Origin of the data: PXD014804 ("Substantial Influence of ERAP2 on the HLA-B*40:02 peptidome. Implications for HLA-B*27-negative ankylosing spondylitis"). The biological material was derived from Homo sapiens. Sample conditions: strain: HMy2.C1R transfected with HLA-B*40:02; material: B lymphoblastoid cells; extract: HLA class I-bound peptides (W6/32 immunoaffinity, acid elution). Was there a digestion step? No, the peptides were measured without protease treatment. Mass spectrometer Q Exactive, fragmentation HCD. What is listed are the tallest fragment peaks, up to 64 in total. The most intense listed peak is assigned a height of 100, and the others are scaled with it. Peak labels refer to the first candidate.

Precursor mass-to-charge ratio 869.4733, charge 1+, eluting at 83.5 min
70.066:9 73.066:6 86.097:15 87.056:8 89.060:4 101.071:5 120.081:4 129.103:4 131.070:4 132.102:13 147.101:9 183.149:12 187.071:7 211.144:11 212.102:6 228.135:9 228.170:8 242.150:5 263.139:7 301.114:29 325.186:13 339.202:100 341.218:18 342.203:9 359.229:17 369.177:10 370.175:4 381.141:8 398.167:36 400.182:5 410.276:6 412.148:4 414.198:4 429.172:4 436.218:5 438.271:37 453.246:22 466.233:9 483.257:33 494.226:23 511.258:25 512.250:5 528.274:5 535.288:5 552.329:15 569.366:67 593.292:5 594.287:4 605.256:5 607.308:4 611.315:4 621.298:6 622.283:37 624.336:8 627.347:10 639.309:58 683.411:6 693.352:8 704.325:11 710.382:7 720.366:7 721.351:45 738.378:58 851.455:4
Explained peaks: 132.102 y1 +L; 359.229 y3 +QV; 569.366 y5 +PL; 683.411 y6 +N; 187.071 b2 +GE; 301.114 b3 +N; 398.167 b4 +P; 639.309 b6 +LQ; 738.378 b7 +V; 341.218 y3-H2O; 381.141 b4-NH3; 494.226 b5-NH3; 621.298 b6-H2O; 622.283 b6-NH3; 720.366 b7-H2O; 721.351 b7-NH3; 611.315 a6; 710.382 a7; 851.455 precursor-H2O; 183.149 int(PL-CO); 211.144 int(PL); 212.102 int(NP); 228.135 int(QV); 242.150 int(LQ); 325.186 int(NPL); 339.202 int(PLQ); 438.271 int(PLQV); 453.246 int(NPLQ); 70.066 imm. P; 86.097 imm. L/I; 87.056 imm. N; 101.071 imm. Q
Leading candidate: GENPLQVL
Match confidence: 0.99
Alternatives: -
PTMs: none
Elemental formula: C38H64N10O13
Precursor error: +0.7 ppm
Matched intensity: 74%
Protein match: Small ribosomal subunit protein uS7 (RPS5, P46782)
Precursor neutral mass: 868.466 Da